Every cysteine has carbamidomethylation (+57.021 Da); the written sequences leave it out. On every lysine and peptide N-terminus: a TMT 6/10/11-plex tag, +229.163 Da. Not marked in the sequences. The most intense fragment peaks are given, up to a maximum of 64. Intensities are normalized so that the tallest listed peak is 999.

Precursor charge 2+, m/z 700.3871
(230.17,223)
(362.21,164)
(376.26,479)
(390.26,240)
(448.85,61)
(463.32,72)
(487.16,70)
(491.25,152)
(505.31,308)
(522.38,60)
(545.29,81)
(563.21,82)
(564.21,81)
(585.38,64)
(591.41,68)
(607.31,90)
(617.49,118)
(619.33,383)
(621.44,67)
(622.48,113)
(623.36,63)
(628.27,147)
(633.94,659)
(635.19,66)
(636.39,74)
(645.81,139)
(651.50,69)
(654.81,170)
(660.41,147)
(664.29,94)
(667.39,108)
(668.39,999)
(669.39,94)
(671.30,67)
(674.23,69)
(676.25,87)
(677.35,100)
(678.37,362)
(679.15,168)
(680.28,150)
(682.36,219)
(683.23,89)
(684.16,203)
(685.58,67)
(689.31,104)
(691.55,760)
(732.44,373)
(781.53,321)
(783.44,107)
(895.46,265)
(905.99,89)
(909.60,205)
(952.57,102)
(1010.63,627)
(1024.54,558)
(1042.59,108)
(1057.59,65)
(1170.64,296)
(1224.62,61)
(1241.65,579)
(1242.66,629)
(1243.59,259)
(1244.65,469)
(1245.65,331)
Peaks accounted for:
668.39  y3
691.55  prec-H2O++
1010.63  y6
1024.54  b6
376.26  y1
619.33  b3
732.44  b4
781.53  y4
505.31  y2
895.46  b5
390.26  b1
909.60  y5
362.21  a1
491.25  b2
669.39  y3 iso1
463.32  a2
651.50  y3-NH3
591.41  a3
Candidate sequences:
1. CTQLYEK (99%)
Molecular formula: C56[13C]8H104N12[15N]2O18S
Calculated monoisotopic mass: 1398.7583 Da
Species: Homo sapiens

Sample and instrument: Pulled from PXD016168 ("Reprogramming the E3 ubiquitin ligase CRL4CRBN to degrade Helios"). The sample is from Homo sapiens. The sample: run type: fraction series; strain: Jurkat; material: cells; health: T-cell acute lymphoblastic leukemia cell line; time: 4 hours; tmt channels: vehicle (DMSO) x3, ALV1 1 µM, ALV2 1 µM; fraction: 10. Proteolysis was carried out with trypsin. Spectra were recorded on Orbitrap Fusion Lumos using CID fragmentation. Low-resolution MS/MS; allow 0.5 m/z on fragment masses.